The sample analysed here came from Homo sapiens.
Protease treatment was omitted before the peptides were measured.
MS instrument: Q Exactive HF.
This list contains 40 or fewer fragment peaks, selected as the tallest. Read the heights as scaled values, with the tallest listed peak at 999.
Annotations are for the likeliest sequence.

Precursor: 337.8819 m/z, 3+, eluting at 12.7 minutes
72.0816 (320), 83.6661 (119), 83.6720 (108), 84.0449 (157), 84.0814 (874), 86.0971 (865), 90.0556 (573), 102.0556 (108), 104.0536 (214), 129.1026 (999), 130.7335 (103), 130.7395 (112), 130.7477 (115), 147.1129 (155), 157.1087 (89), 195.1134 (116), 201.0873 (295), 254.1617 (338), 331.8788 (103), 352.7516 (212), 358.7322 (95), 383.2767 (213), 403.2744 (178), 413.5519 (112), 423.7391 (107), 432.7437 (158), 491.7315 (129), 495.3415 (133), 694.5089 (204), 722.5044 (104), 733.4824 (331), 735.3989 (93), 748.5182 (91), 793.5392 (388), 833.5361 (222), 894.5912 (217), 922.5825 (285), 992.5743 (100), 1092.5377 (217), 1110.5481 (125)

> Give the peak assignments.
90.0556: y1, 254.1617: b2, 495.3415: b4, 722.5044: b6, 793.5392: b7, 922.5825: b8, 201.0873: y2-H2O, 352.7516: b6-H2O++, 694.5089: a6, 894.5912: a8, 331.8788: prec-H2O+++, 72.0816: immonium V, 84.0449: immonium E-H2O, 84.0814: immonium K-NH3, 86.0971: immonium L/I, 102.0556: immonium E

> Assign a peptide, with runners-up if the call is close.
RPIKKVAEA (prob. 99%)

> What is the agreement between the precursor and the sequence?
Referenced to the computed m/z of 337.8818, the error is +0.2 ppm.

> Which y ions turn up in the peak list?
y1.